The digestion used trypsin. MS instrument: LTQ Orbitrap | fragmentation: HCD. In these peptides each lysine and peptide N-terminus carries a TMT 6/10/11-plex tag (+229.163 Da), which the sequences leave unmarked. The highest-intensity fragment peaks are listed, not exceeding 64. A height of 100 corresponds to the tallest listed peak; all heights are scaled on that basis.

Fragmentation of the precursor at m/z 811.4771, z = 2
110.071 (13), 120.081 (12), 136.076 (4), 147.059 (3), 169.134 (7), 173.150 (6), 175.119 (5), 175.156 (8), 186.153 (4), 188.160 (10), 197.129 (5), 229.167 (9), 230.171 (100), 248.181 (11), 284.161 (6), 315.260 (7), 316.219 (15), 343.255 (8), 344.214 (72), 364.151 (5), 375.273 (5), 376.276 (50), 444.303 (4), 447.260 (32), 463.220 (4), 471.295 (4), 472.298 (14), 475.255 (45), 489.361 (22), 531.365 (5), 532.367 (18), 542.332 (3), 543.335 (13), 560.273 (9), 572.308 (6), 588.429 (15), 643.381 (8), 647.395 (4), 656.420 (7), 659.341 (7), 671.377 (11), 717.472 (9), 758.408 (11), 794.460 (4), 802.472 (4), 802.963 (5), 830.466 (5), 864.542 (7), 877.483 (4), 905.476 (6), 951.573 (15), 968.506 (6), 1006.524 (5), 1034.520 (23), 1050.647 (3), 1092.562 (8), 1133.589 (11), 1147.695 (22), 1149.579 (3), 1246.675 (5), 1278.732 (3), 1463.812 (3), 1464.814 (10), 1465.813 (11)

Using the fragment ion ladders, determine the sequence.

Precursor m/z = 811.4771, charge = 2+, neutral mass = 1620.940 Da.

y ladder (C-terminus first), start = water + proton (19.018):
y1 376.276: +357.258 = K(+229.16)
y2 489.361: +113.085 = L/I
y3 588.429: +99.068 = V
y4 717.472: +129.043 = E
y5 864.542: +147.070 = F
y6 951.573: +87.031 = S
y7 1050.647: +99.074 = V
y8 1147.695: +97.048 = P
y9 1278.732: +131.037 = M
The last y ion falls 343.21 short of MH+, which corresponds to N with the terminal +229.16

For the b series, read from the N-terminus and start from a proton (1.007):
b1 344.214: +343.207 = N with the terminal +229.16
b2 475.255: +131.041 = M
b3 572.308: +97.053 = P
b4 671.377: +99.069 = V
b5 758.408: +87.031 = S
b6 905.476: +147.068 = F
b7 1034.520: +129.044 = E
b8 1133.589: +99.069 = V
b9 1246.675: +113.086 = L/I
MH+ - H2O - last b ion: 357.26 = K(+229.16)

Calculated mass 1620.931 Da; matched peptide NMPVSFEVIK. Caveat: nothing in these steps tells L from I.

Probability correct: 99%
Ions assigned:
- 230.17: intact tag
- 344.21: b1
- 376.28: y1
- 475.26: b2
- 447.26: a2
- 1034.52: b7
- 489.36: y2
- 1147.70: y8
- 316.22: a1
- 588.43: y3
- 951.57: y6
- 120.08: immonium F
- 671.38: b4
- 758.41: b5
- 1133.59: b8
- 717.47: y4
- 560.27: PVSFE internal
- 643.38: a4
- 864.54: y5
- 659.34: PVSFEV internal
- 169.13: PV-CO internal
- 284.16: PVS internal
- 905.48: b6
- 572.31: b3
- 364.15: SFE internal
- 1006.52: a7
- 197.13: PV internal
- 1246.68: b9
- 802.96: precursor-NH3(2+)
- 877.48: a6
- 802.47: precursor-H2O(2+)
- 463.22: VSFE internal
- 1278.73: y9
- 1050.65: y7